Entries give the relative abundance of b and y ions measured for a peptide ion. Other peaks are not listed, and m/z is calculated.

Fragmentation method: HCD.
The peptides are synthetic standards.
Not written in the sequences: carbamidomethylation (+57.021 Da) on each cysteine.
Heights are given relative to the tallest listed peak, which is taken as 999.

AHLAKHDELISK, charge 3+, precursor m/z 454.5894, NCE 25
1. [147.1128,99] = y1
2. [209.1033,617] = b2
3. [234.1448,148] = y2
4. [322.1874,160] = b3
5. [329.6928,62] = b6^2
6. [347.2289,37] = y3
7. [387.2063,86] = b7^2
8. [393.2245,62] = b4
9. [421.2243,308] = y7^2
10. [451.7276,86] = b8^2
11. [460.3130,49] = y4
12. [485.2718,86] = y8^2
13. [508.2696,185] = b9^2
14. [520.7904,222] = y9^2
15. [521.3195,25] = b5
16. [564.8116,123] = b10^2
17. [577.3324,999] = y10^2
18. [589.3555,74] = y5
19. [608.3276,86] = b11^2
20. [645.8619,37] = y11^2
21. [704.3825,136] = y6
22. [841.4414,86] = y7
23. [1015.5320,12] = b9

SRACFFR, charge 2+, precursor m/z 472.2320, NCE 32
1. [175.1190,649] = y1
2. [238.1077,30] = b4^2
3. [244.1404,120] = b2
4. [311.6419,40] = b5^2
5. [315.1775,40] = b3
6. [322.1874,90] = y2
7. [428.7160,70] = y6^2
8. [469.2558,170] = y3
9. [475.2082,220] = b4
10. [622.2766,509] = b5
11. [629.2864,300] = y4
12. [700.3235,999] = y5
13. [769.3450,290] = b6

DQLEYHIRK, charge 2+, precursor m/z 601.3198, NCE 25
1. [244.0928,999] = b2
2. [357.1768,250] = b3
3. [479.7771,500] = y7^2
4. [528.2671,250] = b8^2
5. [543.8063,999] = y8^2
6. [553.3569,500] = y4
7. [716.4202,749] = y5
8. [845.4628,749] = y6
9. [958.5469,749] = y7

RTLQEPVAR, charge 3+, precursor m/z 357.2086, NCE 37
1. [175.1190,549] = y1
2. [186.1237,40] = b3^2
3. [221.6423,110] = y4^2
4. [246.1561,380] = y2
5. [258.1561,390] = b2
6. [345.2245,420] = y3
7. [371.2401,689] = b3
8. [442.2773,999] = y4
9. [499.2987,410] = b4
10. [571.3198,60] = y5
11. [628.3413,80] = b5

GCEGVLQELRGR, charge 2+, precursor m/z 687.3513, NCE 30
1. [175.1190,400] = y1
2. [218.0594,400] = b2
3. [232.1404,290] = y2
4. [347.1020,150] = b3
5. [379.7170,50] = y6^2
6. [388.2415,90] = y3
7. [404.1234,240] = b4
8. [436.2591,120] = y7^2
9. [501.3256,290] = y4
10. [503.1919,200] = b5
11. [514.3040,999] = y9^2
12. [578.8253,230] = y10^2
13. [616.2759,90] = b6
14. [658.8406,160] = y11^2
15. [744.3345,30] = b7
16. [758.4268,120] = y6
17. [871.5108,250] = y7
18. [873.3771,50] = b8
19. [1027.6007,60] = y9
20. [1142.5623,80] = b10
21. [1199.5837,80] = b11

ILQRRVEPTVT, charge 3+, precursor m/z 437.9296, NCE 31
1. [120.0655,889] = y1
2. [219.1339,40] = y2
3. [227.1754,20] = b2
4. [334.2217,50] = b5^2
5. [383.7560,30] = b6^2
6. [448.2773,729] = b7^2
7. [496.8036,140] = b8^2
8. [547.3275,999] = b9^2
9. [596.8617,140] = b10^2

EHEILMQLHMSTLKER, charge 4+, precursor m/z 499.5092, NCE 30
1. [175.1190,150] = y1
2. [216.6319,55] = y3^2
3. [267.1088,397] = b2
4. [273.1739,55] = y4^2
5. [304.1616,219] = y2
6. [323.6978,14] = y5^2
7. [334.5114,123] = y8^3
8. [372.2061,68] = y9^3
9. [396.1514,219] = b3
10. [432.2565,424] = y3
11. [432.7340,192] = y7^2
12. [458.5724,110] = y11^3
13. [496.2672,137] = y12^3
14. [501.2635,999] = y8^2
15. [509.2354,219] = b4
16. [533.9619,55] = y13^3
17. [545.3406,123] = y4
18. [557.8055,479] = y9^2
19. [566.2844,27] = b9^2
20. [621.8348,301] = y10^2
21. [622.3195,424] = b5
22. [646.3882,55] = y5
23. [687.3550,575] = y11^2
24. [733.4203,301] = y6
25. [743.8971,410] = y12^2
26. [753.3600,137] = b6
27. [864.4608,301] = y7
28. [881.4186,55] = b7
29. [1001.5197,96] = y8
30. [1114.6038,41] = y9

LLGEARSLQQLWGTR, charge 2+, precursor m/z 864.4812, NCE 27
1. [175.1190,240] = y1
2. [227.1754,70] = b2
3. [276.1666,30] = y2
4. [284.1969,30] = b3
5. [333.1881,100] = y3
6. [519.2674,130] = y4
7. [548.8091,40] = b10^2
8. [605.3511,40] = b11^2
9. [622.8466,40] = y10^2
10. [632.3515,60] = y5
11. [640.3777,80] = b6
12. [658.3651,999] = y11^2
13. [698.3908,30] = b12^2
14. [727.4097,40] = b7
15. [751.3972,60] = y13^2
16. [760.4100,90] = y6
17. [777.4254,30] = b14^2
18. [840.4938,40] = b8
19. [888.4686,90] = y7
20. [968.5524,50] = b9
21. [1001.5527,40] = y8
22. [1088.5847,180] = y9
23. [1096.6110,80] = b10
24. [1209.6949,160] = b11
25. [1395.7743,120] = b12
26. [1553.8435,110] = b14

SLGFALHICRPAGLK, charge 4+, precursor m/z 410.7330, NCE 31
1. [147.1128,160] = y1
2. [201.1234,170] = b2
3. [258.1448,10] = b3
4. [260.1969,20] = y2
5. [317.2183,30] = y3
6. [351.1992,110] = y9^3
7. [388.8939,60] = y10^3
8. [401.2236,70] = y7^2
9. [412.5729,140] = y11^3
10. [457.7657,200] = y8^2
11. [461.5957,120] = y12^3
12. [480.6028,160] = y13^3
13. [485.3082,70] = y5
14. [526.2951,999] = y9^2
15. [582.8372,370] = y10^2
16. [618.3557,729] = y11^2
17. [641.4093,30] = y6
18. [691.8899,30] = y12^2
19. [720.4006,60] = y13^2
20. [801.4399,270] = y7
21. [914.5240,250] = y8
22. [1051.5829,50] = y9

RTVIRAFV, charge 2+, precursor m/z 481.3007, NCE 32
1. [118.0863,512] = y1
2. [258.1561,51] = b2
3. [265.1547,435] = y2
4. [313.7085,704] = b5^2
5. [349.2270,166] = b6^2
6. [352.7263,38] = y6^2
7. [357.2245,346] = b3
8. [422.7612,474] = b7^2
9. [470.3085,397] = b4
10. [492.2929,102] = y4
11. [605.3770,295] = y5
12. [704.4454,577] = y6
13. [805.4930,999] = y7